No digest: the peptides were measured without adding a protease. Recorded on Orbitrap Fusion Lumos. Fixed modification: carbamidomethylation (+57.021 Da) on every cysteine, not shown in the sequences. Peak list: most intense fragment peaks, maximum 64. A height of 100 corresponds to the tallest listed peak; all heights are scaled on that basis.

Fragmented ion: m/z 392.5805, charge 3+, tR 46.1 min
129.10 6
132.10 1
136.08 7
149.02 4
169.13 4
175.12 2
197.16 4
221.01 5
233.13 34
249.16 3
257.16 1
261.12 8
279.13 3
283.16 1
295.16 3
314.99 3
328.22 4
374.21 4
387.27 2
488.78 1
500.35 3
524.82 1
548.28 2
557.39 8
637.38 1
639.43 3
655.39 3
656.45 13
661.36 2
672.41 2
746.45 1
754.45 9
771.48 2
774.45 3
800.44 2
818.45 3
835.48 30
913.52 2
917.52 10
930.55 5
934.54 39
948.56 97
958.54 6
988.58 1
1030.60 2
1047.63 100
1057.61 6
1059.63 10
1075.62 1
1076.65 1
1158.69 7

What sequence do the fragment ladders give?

Precursor m/z 392.5805, charge 3+, neutral mass 1174.720 Da.

y series, read from the C-terminus, starting from water plus a proton (19.018):
y 387.27: +368.25 = residues not identified by this step
y 500.35: +113.08 = L/I
y 656.45: +156.10 = R
y 771.48: +115.03 = D
y 934.54: +163.06 = Y
y 1047.63: +113.09 = L/I
The whole peptide (MH+) lies 128.10 above the last y ion, matching K

The steps fix KLYDRL<368.25>, where a mass stands for residues that they leave open. Mass does not tell L from I, so L stands for either.

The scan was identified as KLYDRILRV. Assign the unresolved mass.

LRV weighs 368.254, for the gap of 368.25.
Peptide mass: 1174.719 Da (calculated).

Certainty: 99%
What each peak is:
y(8): 1047.63
y(7): 934.54
y(5): 656.45
y(7)-NH3: 917.52
y(6)-NH3: 754.45
Imm-Y: 136.08
y(4): 500.35
y(5)-NH3: 639.43
y(6): 771.48
y(3): 387.27
y(8)-NH3: 1030.60
internal-LYDR: 548.28
y(2)-NH3: 257.16